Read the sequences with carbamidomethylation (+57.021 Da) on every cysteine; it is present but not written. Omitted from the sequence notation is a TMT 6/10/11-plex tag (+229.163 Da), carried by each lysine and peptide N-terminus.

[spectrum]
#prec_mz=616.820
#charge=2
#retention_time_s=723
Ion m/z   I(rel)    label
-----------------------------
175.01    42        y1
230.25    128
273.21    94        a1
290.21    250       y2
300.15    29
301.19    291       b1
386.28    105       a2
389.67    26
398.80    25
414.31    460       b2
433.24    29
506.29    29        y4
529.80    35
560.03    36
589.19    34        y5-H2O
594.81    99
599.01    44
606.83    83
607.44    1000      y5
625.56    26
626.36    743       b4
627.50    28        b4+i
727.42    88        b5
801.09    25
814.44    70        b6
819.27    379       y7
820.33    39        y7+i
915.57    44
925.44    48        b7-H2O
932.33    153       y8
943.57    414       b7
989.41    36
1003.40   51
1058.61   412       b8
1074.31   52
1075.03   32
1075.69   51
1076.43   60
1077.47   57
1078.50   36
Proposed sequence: ALPDTSEDR
Estimated confidence: 0.99
Chemical formula: C48[13C]4H86N13[15N]O20; Calculated monoisotopic mass: 1231.6247 Da; Share of listed intensity explained: 82%; Bonds covered: 7 of 8; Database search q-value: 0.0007; From protein: Striatin (Strn, O55106)

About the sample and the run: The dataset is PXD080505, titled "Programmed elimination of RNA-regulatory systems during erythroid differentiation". The study covers Homo sapiens and Mus musculus. Sample conditions: material: sorted blood reticulocytes; method: TMT multiplexed, SPS-MS3 with FAIMS; fraction: BPRP fraction 06. Proteolysis was carried out with trypsin. Fragmentation used: CID. Fragment tolerance: 0.5 m/z.